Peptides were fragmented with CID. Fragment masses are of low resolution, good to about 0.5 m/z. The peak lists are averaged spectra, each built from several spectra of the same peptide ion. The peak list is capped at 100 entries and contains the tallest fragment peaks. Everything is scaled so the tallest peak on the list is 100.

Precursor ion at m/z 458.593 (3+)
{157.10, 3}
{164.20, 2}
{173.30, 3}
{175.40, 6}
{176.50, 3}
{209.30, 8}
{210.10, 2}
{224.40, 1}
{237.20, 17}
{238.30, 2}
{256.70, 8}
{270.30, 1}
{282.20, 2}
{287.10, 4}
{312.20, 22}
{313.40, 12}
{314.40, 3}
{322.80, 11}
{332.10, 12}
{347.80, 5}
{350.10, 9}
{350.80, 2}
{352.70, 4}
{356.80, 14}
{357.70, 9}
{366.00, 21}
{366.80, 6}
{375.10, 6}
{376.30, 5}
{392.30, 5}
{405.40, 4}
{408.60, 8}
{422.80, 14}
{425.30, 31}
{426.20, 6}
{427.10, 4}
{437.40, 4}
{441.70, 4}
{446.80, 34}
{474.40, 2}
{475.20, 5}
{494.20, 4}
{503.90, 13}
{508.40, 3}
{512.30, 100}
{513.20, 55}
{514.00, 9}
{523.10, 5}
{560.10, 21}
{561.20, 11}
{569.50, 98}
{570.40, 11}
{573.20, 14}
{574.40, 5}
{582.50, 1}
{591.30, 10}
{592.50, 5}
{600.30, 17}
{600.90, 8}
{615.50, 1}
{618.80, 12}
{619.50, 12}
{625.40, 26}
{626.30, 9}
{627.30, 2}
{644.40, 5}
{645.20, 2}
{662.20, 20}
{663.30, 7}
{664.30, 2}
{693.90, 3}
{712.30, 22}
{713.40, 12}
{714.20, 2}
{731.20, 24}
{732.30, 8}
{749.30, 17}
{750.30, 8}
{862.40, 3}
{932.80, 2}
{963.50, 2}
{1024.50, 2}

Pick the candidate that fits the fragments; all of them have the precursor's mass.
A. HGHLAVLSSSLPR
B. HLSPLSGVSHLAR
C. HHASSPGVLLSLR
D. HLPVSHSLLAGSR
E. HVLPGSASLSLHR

E, that is, HVLPGSASLSLHR.

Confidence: secure, 99%
Ion assignments:
  312.20 y2 +HR
  425.30 y3 +L
  512.30 y4 +S
  256.70 y4^2
  625.40 y5 +L
  712.30 y6 +S
  356.80 y6^2
  392.30 y7^2 +A
  1024.50 y10 +PGS
  569.50 y11^2 +L
  618.80 y12^2 +V
  237.20 b2 +HV
  350.10 b3 +L
  591.30 b6 +PGS
  662.20 b7 +A
  749.30 b8 +S
  375.10 b8^2
  862.40 b9 +L
  475.20 b10^2 +S
  600.30 b12^2 +LH
  494.20 y4-H2O
  573.20 b6-H2O
  644.40 b7-H2O
  322.80 b7-H2O^2
  422.80 b9-H2O^2
  332.10 b3-H2O or b7^2
  426.20 y3+i
  626.30 y5+i
  663.30 b7+i
  713.40 y6+i
  750.30 b8+i